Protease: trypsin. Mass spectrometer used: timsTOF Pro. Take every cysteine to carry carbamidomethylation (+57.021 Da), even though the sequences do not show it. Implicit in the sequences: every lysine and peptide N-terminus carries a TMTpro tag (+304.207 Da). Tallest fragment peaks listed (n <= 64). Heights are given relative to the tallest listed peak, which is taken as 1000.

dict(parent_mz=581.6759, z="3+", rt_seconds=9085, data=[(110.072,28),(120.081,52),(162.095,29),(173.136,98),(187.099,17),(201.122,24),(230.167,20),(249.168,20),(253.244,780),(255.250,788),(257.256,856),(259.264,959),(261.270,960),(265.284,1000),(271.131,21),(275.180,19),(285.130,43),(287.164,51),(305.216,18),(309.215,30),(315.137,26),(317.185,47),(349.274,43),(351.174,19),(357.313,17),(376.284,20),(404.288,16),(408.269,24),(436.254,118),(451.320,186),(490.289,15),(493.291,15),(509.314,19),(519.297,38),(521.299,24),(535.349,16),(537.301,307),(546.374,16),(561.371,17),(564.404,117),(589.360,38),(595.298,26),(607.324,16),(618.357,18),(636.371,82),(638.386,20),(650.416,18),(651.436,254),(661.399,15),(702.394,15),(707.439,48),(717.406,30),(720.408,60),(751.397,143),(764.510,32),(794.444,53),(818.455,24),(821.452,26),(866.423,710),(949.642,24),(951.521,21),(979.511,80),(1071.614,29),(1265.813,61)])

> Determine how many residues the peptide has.
Residues: 10.

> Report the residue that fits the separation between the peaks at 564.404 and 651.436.
The gap amounts to 87.032; the matching residue is serine (S) at residue mass 87.032.

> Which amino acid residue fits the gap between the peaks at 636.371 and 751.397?
The gap is 115.026, which matches aspartate (D), residue mass 115.027.

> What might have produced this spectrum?
* MTVDDLLSLK 99%

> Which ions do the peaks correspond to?
305.22 intact tag | 436.25 b1 | 451.32 y1 | 519.30 b2-H2O | 537.30 b2 | 564.40 y2 | 618.36 b3-H2O | 636.37 b3 | 651.44 y3 | 751.40 b4 | 866.42 b5 | 979.51 b6

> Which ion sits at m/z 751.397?
The annotation at m/z 751.397 is b4, which stands for the first 4 residues (MTVD), charge 1+.

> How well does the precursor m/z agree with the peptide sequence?
m/z (calc) = 581.6788; error = -4.9 ppm.